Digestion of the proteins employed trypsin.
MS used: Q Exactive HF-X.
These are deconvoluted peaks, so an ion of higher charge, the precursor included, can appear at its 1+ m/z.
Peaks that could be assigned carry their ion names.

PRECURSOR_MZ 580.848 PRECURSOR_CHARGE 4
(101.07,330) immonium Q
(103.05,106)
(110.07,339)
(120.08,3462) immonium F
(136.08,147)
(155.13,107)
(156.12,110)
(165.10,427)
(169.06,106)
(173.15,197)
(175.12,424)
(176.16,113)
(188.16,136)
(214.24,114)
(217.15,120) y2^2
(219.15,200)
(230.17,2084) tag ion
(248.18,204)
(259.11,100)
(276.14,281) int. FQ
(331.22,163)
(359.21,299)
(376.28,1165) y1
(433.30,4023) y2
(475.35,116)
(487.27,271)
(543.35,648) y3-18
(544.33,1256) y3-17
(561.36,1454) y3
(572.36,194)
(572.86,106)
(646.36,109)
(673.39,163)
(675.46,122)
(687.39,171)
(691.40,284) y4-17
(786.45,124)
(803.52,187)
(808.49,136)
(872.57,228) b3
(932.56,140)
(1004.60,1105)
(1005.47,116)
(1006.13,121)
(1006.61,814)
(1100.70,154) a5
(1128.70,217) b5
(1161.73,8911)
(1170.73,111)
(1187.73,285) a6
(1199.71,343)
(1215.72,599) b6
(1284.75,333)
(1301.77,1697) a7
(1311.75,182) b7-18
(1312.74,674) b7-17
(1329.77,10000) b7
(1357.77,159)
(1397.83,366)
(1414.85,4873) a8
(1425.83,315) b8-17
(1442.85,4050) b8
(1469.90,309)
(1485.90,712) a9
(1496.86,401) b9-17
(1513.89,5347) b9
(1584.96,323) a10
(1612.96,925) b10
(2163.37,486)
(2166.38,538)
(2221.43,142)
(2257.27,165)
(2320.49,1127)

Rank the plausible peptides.
[+229.1629]-RK[+229.1629]EQQSNIAVFQGK[+229.1629], 0.99